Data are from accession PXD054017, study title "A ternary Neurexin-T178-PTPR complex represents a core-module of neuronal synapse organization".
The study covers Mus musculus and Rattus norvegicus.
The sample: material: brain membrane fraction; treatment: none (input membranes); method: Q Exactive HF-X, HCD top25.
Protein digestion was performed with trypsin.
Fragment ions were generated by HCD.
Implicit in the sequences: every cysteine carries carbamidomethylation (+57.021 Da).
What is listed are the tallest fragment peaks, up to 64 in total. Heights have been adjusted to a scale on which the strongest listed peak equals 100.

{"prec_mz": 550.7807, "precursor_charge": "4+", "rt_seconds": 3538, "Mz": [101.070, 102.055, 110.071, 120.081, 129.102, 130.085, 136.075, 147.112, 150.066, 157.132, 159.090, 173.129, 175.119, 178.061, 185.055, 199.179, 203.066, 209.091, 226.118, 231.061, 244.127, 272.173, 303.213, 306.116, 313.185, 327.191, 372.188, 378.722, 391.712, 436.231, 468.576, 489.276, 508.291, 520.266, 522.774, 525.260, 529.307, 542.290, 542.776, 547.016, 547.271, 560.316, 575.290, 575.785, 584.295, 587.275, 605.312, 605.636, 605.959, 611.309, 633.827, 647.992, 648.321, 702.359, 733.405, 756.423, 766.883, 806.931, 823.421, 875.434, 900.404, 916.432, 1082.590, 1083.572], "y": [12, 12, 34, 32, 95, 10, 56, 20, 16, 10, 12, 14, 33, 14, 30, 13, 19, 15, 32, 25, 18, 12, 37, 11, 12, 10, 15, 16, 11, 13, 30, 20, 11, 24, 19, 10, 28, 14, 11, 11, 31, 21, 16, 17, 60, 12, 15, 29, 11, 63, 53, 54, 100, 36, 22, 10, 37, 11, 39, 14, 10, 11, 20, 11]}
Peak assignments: 175.12 y1 +R; 303.21 y2 +K; 489.28 y4 +AD; 560.32 y5 +A; 756.42 y7 +PV; 378.72 y7²⁺; 1082.59 y11; 733.41 y15²⁺; 806.93 y16²⁺ +F; 231.06 b2 +DD; 203.07 a2; 120.08 immonium F
Rank 1: DDGNSVFPSKAPATGPVAADKR (90%)
Error: +0.8 ppm
Intensity explained: 17%
From protein: Potassium/sodium hyperpolarization-activated cyclic nucleotide-gated channel 1 (Hcn1, O88704)
Position in protein: 15-36
Species: Mus musculus